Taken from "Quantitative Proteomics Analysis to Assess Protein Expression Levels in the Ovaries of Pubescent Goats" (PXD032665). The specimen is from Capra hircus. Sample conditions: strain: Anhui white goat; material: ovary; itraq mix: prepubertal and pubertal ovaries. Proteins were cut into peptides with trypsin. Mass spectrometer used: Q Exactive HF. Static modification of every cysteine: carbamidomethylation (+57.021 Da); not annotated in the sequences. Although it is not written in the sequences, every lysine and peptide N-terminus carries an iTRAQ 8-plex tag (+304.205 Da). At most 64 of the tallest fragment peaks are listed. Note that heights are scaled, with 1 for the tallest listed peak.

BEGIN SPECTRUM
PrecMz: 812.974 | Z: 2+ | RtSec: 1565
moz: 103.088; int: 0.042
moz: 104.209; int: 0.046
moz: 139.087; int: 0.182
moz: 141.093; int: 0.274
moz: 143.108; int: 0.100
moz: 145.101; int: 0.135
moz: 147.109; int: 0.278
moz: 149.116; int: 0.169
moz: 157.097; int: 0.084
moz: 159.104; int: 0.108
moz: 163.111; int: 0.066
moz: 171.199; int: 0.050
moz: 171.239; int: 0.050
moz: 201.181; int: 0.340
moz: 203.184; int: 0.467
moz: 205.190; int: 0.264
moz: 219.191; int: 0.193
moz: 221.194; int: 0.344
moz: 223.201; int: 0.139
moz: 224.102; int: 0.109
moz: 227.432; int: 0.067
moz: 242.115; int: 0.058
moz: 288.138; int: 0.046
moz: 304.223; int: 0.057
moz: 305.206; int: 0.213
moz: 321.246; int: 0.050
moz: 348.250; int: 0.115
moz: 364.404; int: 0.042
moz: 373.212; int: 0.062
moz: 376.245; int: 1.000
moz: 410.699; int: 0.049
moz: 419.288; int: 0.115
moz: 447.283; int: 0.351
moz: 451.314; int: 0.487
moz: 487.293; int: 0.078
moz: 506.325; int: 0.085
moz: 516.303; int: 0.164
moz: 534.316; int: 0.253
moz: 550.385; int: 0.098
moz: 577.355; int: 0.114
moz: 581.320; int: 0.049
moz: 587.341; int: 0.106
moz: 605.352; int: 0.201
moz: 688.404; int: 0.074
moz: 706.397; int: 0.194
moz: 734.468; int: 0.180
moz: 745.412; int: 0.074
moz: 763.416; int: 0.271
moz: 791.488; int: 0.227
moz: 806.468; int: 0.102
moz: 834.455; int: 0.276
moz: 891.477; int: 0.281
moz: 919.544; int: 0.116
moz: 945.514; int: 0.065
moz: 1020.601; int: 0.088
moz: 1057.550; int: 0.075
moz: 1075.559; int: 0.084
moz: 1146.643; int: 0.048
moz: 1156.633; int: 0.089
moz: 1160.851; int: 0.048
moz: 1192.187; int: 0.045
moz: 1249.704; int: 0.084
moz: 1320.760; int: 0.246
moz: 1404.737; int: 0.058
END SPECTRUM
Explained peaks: 348.25 (a1), 376.25 (b1), 419.29 (a2), 447.28 (b2), 451.31 (y1), 506.33 (a3), 516.30 (b3-18), 534.32 (b3), 550.39 (y2), 577.36 (a4), 581.32 (y10-17^2), 587.34 (b4-18), 605.35 (b4), 706.40 (b5), 734.47 (y4), 745.41 (b6-18), 763.42 (b6), 791.49 (y5), 834.46 (b7), 891.48 (b8), 919.54 (y7), 1020.60 (y8), 1057.55 (b10-18), 1075.56 (b10), 1249.70 (y11)
Leading candidate: AASATGAGPSVK (confident, 99%)
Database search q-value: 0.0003
Residues the ladder does not order: P9-S10